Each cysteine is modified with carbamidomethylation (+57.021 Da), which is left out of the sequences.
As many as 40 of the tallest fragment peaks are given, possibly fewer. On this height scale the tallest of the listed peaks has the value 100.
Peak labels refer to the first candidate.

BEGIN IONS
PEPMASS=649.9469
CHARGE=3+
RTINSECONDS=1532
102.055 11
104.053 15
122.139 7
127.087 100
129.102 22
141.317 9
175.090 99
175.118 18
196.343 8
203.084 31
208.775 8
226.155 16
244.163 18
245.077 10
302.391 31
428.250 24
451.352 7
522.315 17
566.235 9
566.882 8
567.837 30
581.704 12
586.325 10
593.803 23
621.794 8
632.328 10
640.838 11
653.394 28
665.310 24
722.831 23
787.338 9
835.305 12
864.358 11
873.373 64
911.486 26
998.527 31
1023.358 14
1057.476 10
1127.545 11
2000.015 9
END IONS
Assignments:
102.055: imm E
104.053: imm M
129.102: y1-18
175.090: a2
203.084: b2
226.155: y2-18
244.163: y2
245.077: internal-DE
428.250: y4
621.794: y13^2
653.394: y6
665.310: y14^2
722.831: y15^2
787.338: y16^2
864.358: y18-18^2
873.373: y18^2
911.486: y10
998.527: y11
1127.545: y12
Hits:
1. AMGDEDSDESGGGSPKPSPK (confident, 99%)
Modifications: none | Theoretical neutral mass: 1946.8164 Da | Bonds covered: 11 of 19 | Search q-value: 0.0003 | Neutral mass: 1946.819 Da | Order not shown by the fragments: A1-M2, G3-D4, G11-S14, P15-K16, P17-S18, P19-K20

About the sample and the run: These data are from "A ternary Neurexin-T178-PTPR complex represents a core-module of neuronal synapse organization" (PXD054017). The study covers Mus musculus and Rattus norvegicus. Sample conditions: material: brain membrane fraction; treatment: none (input membranes); method: Q Exactive HF-X, HCD top25. Proteins were digested with trypsin. Fragmentation mode: HCD.